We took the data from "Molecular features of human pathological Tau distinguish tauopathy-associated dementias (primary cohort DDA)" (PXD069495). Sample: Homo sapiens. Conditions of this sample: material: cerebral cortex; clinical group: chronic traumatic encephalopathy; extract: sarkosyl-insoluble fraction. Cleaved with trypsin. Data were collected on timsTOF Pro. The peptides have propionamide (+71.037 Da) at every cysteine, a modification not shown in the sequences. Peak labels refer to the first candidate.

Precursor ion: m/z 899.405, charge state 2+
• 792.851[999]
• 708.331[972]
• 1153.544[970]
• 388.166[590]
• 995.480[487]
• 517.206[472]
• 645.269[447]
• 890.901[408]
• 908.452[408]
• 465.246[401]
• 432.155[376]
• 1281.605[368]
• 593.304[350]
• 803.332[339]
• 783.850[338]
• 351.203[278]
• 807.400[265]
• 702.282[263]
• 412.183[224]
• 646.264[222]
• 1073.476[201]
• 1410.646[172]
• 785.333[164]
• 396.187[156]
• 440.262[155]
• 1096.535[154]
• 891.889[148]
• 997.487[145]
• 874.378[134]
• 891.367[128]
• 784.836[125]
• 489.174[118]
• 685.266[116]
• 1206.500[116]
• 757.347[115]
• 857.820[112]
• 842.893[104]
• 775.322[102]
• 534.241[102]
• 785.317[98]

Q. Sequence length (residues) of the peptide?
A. Number of residues: 16.

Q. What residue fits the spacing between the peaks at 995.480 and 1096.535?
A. A difference of 101.055 is observed; it matches threonine (T), residue mass 101.048.

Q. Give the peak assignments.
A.
y3: 351.203
b3: 388.166
CEQ internal: 432.155
y4: 465.246
CEQG internal: 489.174
b4: 517.206
y5: 593.304
b5: 645.269
b6-NH3: 685.266
b6: 702.282
y6: 708.331
y14-H2O++: 783.850
b7-H2O: 785.317
y14++: 792.851
b7: 803.332
y7: 807.400
precursor-NH3++: 890.901
y8: 908.452
y9: 995.480
y10: 1096.535
y11: 1153.544
y12: 1281.605
y13: 1410.646

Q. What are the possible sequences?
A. {"NVCEQGTSTVDQNFGK": "99%"}